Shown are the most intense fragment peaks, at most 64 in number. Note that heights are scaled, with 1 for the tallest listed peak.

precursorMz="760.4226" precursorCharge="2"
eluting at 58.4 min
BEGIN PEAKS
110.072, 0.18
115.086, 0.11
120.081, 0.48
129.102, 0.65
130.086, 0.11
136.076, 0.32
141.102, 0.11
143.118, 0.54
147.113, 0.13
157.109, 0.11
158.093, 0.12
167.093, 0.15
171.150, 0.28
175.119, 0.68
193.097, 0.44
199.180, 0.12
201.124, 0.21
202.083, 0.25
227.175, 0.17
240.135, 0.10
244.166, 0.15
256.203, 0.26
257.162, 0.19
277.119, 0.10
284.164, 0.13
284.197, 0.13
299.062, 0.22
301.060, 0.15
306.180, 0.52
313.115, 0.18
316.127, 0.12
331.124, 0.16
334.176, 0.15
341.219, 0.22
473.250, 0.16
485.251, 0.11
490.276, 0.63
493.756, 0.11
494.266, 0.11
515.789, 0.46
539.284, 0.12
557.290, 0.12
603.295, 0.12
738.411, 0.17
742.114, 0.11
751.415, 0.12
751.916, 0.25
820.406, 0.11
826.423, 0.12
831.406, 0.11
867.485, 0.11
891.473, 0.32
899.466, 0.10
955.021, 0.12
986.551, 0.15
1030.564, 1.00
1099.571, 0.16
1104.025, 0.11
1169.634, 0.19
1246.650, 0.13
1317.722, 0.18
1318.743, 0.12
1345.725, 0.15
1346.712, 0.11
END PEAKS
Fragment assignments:
y_1 +R 175.119
y_9 1030.564
y_9^2+ 515.789
b_2 +[Carbamidomethyl]-YL 334.176
b_3 +R 490.276
b_7 899.466
b_8^2+ +S 493.756
b_10 +LF 1246.650
b_11 +V 1345.725
y_1-18 157.109
y_1-17 158.093
y_2-17 257.162
y_10-17 1169.634
b_3-17 473.250
a_1 193.097
a_2 306.180
a_11 1317.722
precursor-18^2+ 751.415
precursor-17^2+ 751.916
int. SL 201.124
imm(F) 120.081
imm(Y) 136.076
Possible peptides:
1. [Carbamidomethyl]-YLRPPNTSLFVR - 60%

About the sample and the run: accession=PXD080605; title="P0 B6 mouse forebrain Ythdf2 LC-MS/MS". The origin of the sample is Mus musculus. The study identifies proteins that interact with the m6A reader Ythdf2 in newborn (P0) mouse forebrain, and asks how m6A loss changes these interactions. Forebrain lysates from Mettl14 Nestin-Cre conditional knockout and wild-type mice were immunoprecipitated with an anti-Ythdf2 antibody or with control IgG, and the bound proteins were analysed by LC-MS/MS. Recorded for this sample: strain: C57BL/6; material: forebrain; time: postnatal day 0; genotype: wild type; treatment: Ythdf2 antibody pull-down; extract: co-immunoprecipitation, in-gel digest. Digest: trypsin. Peptides were fragmented with HCD and the spectra were recorded on Q Exactive Plus.